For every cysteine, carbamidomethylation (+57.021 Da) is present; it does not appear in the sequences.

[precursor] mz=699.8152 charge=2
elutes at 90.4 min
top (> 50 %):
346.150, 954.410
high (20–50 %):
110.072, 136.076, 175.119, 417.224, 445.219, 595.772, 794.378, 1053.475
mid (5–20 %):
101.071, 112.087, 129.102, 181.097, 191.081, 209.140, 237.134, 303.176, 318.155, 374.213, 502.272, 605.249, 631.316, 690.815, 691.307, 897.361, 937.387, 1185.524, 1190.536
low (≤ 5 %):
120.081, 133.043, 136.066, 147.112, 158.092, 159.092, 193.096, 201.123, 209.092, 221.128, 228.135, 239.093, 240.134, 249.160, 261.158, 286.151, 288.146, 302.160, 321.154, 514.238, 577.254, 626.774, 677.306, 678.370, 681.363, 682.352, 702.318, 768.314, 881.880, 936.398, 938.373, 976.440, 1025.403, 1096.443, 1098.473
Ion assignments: 175.119: y1 +R, 303.176: y2 +Q, 374.213: y3 +A, 502.272: y4 +Q, 631.316: y5 +E, 794.378: y6 +Y, 954.410: y7 +C, 1053.475: y8 +V, 1190.536: y9 +H, 595.772: y9++, 209.092: b2 +(-17.03)-QP, 346.150: b3 +H, 445.219: b4 +V, 605.249: b5 +C, 768.314: b6 +Y, 897.361: b7 +E, 1025.403: b8 +Q, 1096.443: b9 +A, 158.092: y1-NH3, 286.151: y2-NH3, 936.398: y7-H2O, 937.387: y7-NH3, 191.081: b2-H2O, 181.097: a2, 318.155: a3, 417.224: a4, 577.254: a5, 690.815: precursor-H2O++, 691.307: precursor-NH3++, 209.140: HV-CO internal, 237.134: HV internal, 101.071: Q immonium, 110.072: H immonium, 112.087: R-NH3 immonium, 133.043: C(cam) immonium, 136.076: Y immonium
Candidate: (-17.03)-QPHVCYEQAQR
Probability correct: 0.99
Other contenders: none found
Error: +0.9 ppm; Share of listed intensity explained: 86%; Cleavages seen: 9 of 10; From protein: Tektin-like protein 1 (TEKTL1, Q8IYK2); Position in protein: 469-479; Taxon: Homo sapiens; Order not shown by the fragments: Q1-P2

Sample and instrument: The sample comes from Homo sapiens. The sample: material: ejaculated spermatozoa. Digestion protease: trypsin. Precursor fragmentation: HCD.